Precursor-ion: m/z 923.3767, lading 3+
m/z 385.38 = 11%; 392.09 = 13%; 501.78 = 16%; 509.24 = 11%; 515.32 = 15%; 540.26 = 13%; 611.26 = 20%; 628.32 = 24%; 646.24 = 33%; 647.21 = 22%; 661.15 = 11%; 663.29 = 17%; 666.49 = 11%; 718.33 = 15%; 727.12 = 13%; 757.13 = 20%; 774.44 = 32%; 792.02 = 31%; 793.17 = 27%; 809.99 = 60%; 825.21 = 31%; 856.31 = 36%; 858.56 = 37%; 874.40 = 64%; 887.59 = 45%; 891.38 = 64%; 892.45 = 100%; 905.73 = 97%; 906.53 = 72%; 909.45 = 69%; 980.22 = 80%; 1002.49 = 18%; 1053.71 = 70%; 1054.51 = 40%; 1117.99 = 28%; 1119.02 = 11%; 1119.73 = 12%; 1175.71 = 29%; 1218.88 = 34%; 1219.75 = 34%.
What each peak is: [(501.78, "y8(2+)"), (611.26, "b12(2+)"), (663.29, "b7"), (774.44, "y13(2+)"), (825.21, "y14(2+)"), (891.38, "b9-H2O"), (909.45, "b9"), (980.22, "y17(2+)"), (1002.49, "y8"), (1053.71, "y18(2+)"), (1117.99, "y19(2+)"), (1218.88, "y21(2+)")]
Candidate sequences: {"SSSASNEFVPNTSDNNN[+0.9840]NSNNHNM[+15.9949]R": "outside chance, 35%", "SSSASNEFVPNTSDN[+0.9840]NNNSNNHNM[+15.9949]R": "outside chance, 20%", "SSSASNEFVPNTSDNN[+0.9840]NNSNNHNM[+15.9949]R": "outside chance, 15%"}
Same sequence; the site is what is uncertain.

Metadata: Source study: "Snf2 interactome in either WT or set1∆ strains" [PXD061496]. The sample material stems from Saccharomyces cerevisiae. Recorded for this sample: material: Snf2-GFP affinity purification; extract: GFP nanobody pull-down, in-gel trypsin digest. Digestion was done with trypsin. The data come from Orbitrap Fusion. Expect fragment mass errors of up to 0.5 m/z.